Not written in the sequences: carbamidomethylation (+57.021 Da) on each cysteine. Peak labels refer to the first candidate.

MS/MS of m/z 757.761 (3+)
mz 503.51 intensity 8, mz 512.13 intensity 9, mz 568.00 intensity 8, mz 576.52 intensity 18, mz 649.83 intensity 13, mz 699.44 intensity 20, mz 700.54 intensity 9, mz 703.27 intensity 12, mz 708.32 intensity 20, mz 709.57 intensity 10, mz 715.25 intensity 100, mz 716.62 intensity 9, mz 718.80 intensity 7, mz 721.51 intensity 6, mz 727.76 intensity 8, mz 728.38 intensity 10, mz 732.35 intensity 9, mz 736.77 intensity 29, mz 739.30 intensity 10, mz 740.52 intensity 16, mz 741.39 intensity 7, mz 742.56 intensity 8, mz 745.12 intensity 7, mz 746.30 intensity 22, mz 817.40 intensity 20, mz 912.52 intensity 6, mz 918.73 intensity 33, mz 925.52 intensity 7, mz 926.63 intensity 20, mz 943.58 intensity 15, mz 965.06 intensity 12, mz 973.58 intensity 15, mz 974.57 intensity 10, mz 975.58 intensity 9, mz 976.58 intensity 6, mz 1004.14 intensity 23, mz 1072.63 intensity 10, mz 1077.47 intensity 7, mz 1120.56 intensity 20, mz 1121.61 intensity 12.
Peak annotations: y(19)^3 (715.25) | y(10) (1120.56) | b(6) or y(6)-NH3 (699.44) | y(7) (817.40) | b(10)^2 (576.52) | y(9) (973.58) | b(11)^2 (649.83) | y(10) iso1 (1121.61) | y(9) iso1 (974.57) | b(13)^2 (728.38) | y(6) (716.62) | y(16)^2 (925.52)
Sequence: KHGVYNPNKIFGVTTLDIVR
P(correct): 90%
Mods: none; Molecular formula: C104H167N29O28; Bond coverage: 6 of 19; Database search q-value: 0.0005; Observed mass: 2270.261 Da

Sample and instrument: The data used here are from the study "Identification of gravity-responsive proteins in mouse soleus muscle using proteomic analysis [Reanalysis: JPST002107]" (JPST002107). The sample under study is from Mus musculus. Enzyme used for proteolysis: trypsin. Instrument = LTQ Orbitrap Elite; fragmentation = CID. Fragment tolerance: 0.5 m/z.